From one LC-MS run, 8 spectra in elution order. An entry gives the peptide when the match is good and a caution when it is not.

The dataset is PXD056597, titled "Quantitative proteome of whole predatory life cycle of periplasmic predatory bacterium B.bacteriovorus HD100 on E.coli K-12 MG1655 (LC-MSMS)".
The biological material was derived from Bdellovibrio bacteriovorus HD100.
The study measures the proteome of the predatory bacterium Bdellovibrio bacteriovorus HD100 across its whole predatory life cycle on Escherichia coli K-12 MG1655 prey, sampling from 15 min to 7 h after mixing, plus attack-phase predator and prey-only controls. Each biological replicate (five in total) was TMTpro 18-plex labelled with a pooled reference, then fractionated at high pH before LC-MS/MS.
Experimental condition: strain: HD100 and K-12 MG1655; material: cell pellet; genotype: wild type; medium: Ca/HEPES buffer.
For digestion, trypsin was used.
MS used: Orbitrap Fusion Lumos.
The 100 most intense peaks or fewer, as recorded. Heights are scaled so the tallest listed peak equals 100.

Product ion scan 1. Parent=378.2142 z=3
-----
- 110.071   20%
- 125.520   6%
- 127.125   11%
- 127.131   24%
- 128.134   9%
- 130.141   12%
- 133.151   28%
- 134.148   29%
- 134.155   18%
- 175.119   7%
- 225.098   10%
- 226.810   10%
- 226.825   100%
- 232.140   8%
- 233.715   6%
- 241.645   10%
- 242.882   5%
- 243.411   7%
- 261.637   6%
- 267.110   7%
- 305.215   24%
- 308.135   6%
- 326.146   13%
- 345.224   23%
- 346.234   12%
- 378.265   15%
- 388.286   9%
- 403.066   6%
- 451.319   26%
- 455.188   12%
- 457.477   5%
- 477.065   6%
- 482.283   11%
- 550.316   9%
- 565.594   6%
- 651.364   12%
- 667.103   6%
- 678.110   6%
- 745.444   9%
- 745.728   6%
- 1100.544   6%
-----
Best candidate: unknown

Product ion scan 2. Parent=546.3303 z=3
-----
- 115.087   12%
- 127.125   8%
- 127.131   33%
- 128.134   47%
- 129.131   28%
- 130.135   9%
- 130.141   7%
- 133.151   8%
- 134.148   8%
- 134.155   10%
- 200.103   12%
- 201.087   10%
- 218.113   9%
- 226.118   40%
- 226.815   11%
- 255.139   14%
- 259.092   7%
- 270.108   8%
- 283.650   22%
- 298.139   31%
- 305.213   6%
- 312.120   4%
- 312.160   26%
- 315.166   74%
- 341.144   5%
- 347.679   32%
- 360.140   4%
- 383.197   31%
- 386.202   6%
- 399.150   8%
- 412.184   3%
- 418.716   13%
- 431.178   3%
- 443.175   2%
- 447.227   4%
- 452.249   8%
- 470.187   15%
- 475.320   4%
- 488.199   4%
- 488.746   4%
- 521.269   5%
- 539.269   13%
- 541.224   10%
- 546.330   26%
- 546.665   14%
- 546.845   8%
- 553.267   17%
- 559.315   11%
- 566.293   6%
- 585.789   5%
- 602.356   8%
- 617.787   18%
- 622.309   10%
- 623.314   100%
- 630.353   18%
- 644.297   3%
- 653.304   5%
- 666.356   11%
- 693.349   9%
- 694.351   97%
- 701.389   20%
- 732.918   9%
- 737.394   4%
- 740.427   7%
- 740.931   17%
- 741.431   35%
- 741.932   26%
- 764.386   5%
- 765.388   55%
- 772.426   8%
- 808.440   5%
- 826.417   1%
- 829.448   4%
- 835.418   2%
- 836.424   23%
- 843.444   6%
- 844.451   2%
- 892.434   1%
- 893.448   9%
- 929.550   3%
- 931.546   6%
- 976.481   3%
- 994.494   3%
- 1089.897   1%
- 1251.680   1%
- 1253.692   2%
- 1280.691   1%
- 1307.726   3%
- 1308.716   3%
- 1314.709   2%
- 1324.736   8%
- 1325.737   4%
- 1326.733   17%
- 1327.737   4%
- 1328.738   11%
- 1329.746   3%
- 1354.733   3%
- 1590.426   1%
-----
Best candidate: not identified
Some peaks fit a peptide that may have been co-isolated: [TMTpro]-M[Oxidation]GGGAAAGTEEAPQA, charge 3, m/z 546.60; its peaks: y2 218.113, y3 315.166, y4 386.202, b3 566.293, b4 623.314, b5 694.351, b6 765.388, b7 836.424, b8 893.448, b9 994.494

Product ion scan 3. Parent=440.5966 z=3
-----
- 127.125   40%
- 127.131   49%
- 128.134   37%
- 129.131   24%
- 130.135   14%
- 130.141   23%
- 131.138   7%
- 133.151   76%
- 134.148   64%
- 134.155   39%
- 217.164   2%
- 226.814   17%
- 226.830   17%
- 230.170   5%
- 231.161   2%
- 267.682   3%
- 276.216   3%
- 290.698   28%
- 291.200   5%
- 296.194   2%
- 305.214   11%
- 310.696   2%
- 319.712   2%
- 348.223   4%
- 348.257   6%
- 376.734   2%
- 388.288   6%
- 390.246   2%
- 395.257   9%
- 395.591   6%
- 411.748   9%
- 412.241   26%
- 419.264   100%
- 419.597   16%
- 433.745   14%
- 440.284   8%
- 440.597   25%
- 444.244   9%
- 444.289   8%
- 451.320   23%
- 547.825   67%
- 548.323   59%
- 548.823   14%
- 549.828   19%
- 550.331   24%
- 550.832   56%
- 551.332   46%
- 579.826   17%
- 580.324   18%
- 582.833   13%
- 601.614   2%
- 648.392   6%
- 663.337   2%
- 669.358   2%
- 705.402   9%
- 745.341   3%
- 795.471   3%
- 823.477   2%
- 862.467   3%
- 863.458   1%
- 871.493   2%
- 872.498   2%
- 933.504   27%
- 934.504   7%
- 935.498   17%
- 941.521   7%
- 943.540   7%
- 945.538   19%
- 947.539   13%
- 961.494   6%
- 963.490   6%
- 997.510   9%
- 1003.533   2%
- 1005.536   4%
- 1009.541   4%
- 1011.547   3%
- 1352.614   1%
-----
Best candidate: unidentified

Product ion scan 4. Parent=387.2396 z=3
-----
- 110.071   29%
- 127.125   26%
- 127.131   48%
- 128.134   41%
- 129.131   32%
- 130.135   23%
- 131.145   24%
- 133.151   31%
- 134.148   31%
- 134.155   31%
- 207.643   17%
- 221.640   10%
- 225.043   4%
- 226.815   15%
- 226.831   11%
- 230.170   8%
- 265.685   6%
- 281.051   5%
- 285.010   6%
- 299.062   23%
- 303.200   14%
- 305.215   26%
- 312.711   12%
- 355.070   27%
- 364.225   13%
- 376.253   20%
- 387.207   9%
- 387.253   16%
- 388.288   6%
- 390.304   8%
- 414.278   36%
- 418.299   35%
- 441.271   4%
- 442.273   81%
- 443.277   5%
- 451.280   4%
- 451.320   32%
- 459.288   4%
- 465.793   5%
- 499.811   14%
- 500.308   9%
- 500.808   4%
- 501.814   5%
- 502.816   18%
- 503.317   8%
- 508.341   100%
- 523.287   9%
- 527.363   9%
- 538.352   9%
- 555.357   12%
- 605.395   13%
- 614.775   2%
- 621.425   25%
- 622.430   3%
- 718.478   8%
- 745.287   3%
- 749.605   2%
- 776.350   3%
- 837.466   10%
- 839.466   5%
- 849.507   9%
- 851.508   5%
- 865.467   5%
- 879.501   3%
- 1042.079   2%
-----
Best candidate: not identified

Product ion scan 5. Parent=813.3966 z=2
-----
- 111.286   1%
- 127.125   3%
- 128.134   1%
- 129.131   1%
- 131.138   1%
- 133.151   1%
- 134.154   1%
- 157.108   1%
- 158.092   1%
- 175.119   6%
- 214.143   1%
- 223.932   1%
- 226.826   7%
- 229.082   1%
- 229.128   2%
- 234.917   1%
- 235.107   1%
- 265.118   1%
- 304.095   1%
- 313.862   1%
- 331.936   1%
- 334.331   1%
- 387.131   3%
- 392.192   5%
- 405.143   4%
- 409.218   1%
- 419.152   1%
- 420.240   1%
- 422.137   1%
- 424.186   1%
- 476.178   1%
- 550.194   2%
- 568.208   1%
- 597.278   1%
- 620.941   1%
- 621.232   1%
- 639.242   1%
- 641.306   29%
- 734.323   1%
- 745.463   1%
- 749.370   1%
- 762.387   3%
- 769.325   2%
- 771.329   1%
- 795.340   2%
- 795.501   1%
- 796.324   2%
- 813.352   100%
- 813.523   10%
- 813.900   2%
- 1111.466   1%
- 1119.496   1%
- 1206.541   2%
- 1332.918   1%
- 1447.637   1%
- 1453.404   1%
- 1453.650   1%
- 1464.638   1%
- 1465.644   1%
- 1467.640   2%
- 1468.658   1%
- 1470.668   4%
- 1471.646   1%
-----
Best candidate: [TMTpro]-DSNQDSC[Carbamidomethyl]LINR
Confidence in the match: 75%
Could also be: none
Fragment assignments: [(175.119, "y1"), (762.387, "y6"), (1206.541, "y10"), (420.240, "b1"), (749.370, "b4"), (1111.466, "b7"), (157.108, "y1-H2O"), (158.092, "y1-NH3"), (127.125, "reporter ion"), (128.134, "reporter ion"), (129.131, "reporter ion"), (131.138, "reporter ion"), (133.151, "reporter ion"), (134.154, "reporter ion")]

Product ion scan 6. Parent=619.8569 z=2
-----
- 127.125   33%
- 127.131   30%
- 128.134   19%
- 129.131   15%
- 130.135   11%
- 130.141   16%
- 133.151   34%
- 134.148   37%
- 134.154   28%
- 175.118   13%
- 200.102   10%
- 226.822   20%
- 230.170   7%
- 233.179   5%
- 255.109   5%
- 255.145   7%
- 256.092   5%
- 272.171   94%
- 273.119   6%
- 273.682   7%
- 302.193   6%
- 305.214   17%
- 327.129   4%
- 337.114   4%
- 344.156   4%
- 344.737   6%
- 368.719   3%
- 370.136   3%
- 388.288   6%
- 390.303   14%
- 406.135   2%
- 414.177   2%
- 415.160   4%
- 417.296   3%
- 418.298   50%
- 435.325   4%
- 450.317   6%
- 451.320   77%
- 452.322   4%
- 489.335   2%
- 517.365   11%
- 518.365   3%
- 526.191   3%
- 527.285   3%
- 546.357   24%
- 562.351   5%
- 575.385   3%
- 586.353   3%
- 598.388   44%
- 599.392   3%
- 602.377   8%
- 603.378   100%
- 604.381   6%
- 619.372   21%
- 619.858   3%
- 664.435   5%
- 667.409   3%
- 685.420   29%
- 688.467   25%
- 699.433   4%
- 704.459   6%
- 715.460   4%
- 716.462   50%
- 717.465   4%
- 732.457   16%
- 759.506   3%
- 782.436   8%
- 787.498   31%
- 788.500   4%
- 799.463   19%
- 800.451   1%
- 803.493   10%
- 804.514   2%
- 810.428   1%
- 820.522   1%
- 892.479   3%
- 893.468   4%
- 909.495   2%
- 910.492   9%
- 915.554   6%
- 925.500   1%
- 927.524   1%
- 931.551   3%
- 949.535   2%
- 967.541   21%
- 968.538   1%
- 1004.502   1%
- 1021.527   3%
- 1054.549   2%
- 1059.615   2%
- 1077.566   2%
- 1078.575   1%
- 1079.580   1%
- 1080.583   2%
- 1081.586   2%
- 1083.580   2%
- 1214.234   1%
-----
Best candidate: [TMTpro]-LVFSTDPR
Confidence in the match: 40%
Could also be: none
Fragment assignments: [(175.118, "y1"), (272.171, "y2"), (418.298, "b1"), (517.365, "b2"), (664.435, "b3"), (967.541, "b6"), (255.145, "y2-NH3"), (949.535, "b6-H2O"), (390.303, "a1"), (619.858, "prec++"), (305.214, "intact tag"), (127.125, "reporter ion"), (127.131, "reporter ion"), (128.134, "reporter ion"), (129.131, "reporter ion"), (130.135, "reporter ion"), (130.141, "reporter ion"), (133.151, "reporter ion"), (134.148, "reporter ion"), (134.154, "reporter ion"), (518.365, "b2 iso1"), (968.538, "b6 iso1")]

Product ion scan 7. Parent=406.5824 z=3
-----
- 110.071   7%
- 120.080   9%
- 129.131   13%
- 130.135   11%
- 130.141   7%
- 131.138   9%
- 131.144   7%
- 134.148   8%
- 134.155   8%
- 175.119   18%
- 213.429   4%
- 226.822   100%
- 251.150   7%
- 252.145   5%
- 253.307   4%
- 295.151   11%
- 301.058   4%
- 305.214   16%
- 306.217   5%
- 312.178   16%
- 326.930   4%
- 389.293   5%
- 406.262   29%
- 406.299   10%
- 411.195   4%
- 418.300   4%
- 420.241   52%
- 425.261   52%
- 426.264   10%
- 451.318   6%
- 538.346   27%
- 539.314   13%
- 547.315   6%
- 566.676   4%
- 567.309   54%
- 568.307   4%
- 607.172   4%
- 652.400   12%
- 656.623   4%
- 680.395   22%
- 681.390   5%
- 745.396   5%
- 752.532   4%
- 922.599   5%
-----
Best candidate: [TMTpro]-DFLILHR
Confidence in the match: 95%
Could also be: none
Modifications: a TMTpro tag on the N-terminus
Calculated monoisotopic mass: 1216.7253 Da
Error: +0.1 ppm
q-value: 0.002
Residues the ladder does not order: none
Fragment assignments: [(175.119, "y1"), (312.178, "y2"), (425.261, "y3"), (538.346, "y4"), (420.241, "b1"), (567.309, "b2"), (680.395, "b3"), (295.151, "y2-NH3"), (539.314, "a2"), (652.400, "a3"), (251.150, "internal LH"), (110.071, "imm. H"), (120.080, "imm. F"), (305.214, "intact tag"), (129.131, "reporter ion"), (130.135, "reporter ion"), (130.141, "reporter ion"), (131.138, "reporter ion"), (131.144, "reporter ion"), (134.148, "reporter ion"), (134.155, "reporter ion"), (306.217, "intact tag iso1"), (426.264, "y3 iso1"), (568.307, "b2 iso1")]

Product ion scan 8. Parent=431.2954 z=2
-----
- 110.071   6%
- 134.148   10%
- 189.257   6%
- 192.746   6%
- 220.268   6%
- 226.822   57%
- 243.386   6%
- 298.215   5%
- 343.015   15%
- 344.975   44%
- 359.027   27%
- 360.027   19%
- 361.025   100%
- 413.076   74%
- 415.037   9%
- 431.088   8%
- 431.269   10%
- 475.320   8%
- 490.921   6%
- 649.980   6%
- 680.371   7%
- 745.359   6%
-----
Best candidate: not identified